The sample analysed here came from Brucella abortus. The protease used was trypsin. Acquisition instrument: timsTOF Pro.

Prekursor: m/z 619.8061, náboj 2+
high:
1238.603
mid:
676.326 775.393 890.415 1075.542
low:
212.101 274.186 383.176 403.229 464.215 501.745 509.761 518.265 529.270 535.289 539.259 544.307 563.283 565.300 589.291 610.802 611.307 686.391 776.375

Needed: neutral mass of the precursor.
The calculation (m/z − 1.00728) × 2 returns 1237.598 Da.

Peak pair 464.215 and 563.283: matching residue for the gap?
The two peaks differ by 99.068; this matches valine (V), residue mass 99.068.

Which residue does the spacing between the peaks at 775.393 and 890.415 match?
The distance between the peaks is 115.022, which fits the residue mass of aspartate (D), 115.027.

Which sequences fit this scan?
  YGKDVSGEEVR (confidence 0.99)

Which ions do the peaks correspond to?
1238.603: prec
676.326: y6
775.393: y7
1075.542: y10
890.415: y8
509.761: y9^2
589.291: y5
464.215: b4
535.289: a5
563.283: b5
274.186: y2
403.229: y3
611.307: prec-18^2 M+1
610.802: prec-18^2
529.270: y10-18^2

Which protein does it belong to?
Signal recognition particle receptor FtsY (ftsY, Q57AW4), residues 224 to 234.